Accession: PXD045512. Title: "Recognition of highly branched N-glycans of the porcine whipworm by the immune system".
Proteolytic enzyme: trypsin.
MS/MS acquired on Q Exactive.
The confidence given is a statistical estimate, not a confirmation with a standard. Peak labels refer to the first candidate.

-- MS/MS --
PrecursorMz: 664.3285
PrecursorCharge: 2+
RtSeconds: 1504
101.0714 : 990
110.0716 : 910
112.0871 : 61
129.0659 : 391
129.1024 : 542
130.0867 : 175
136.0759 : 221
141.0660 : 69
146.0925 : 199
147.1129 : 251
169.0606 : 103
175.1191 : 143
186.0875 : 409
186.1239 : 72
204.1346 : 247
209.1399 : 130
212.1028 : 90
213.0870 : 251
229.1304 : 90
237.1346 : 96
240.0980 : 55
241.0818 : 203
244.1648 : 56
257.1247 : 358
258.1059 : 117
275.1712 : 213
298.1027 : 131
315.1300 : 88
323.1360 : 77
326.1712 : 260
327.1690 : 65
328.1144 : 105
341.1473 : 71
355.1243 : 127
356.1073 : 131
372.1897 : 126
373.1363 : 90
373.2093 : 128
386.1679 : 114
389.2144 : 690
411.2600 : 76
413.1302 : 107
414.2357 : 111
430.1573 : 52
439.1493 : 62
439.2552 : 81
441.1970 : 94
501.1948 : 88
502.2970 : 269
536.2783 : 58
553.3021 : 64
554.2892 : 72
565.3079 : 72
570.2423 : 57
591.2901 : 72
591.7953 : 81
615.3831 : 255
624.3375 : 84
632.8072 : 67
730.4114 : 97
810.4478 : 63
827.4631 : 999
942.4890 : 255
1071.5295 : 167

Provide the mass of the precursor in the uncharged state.
The expression (m/z − 1.00728) × 2 evaluates to 1326.642 Da.

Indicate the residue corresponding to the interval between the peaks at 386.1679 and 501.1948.
The spacing comes out at 115.0269. That corresponds to aspartate (D), residue mass 115.0269.

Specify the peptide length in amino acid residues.
13 residues.

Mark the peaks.
y1 +K	147.1129
y2 +G	204.1346
y3 +A	275.1712
y4 +N	389.2144
y5 +I	502.2970
y6 +L	615.3831
y7 +D	730.4114
y8 +P	827.4631
y8++	414.2357
y9 +D	942.4890
y10 +E	1071.5295
b2 +AG	129.0659
b3 +Q	257.1247
b4 +E	386.1679
b5 +D	501.1948
y1-H2O	129.1024
y1-NH3	130.0867
y2-H2O	186.1239
y4-NH3	372.1897
y11-H2O++	591.2901
b3-NH3	240.0980
a2	101.0714
a3	229.1304
int. GQ	186.0875
int. DP	213.0870
int. GQE	315.1300
int. PDL	326.1712
int. DPD	328.1144
int. QED-H2O	355.1243
int. QED	373.1363
int. GQED	430.1573
int. PDLI	439.2552
int. DPDL	441.1970
int. PDLIN	553.3021
int. PDLINA	624.3375
y11-H2O++ 13C	591.7953

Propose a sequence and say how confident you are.
AGQEDPDLINAGK 99%

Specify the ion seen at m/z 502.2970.
The m/z 502.2970 peak is y5, meaning the last 5 residues (INAGK), charge 1+.

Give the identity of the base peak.
Ion y8 is the peak at m/z 827.4631: the last 8 residues (PDLINAGK), charge 1+.

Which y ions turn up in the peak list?
y1, y2, y3, y4, y5, y6, y7, y8, y9 and y10.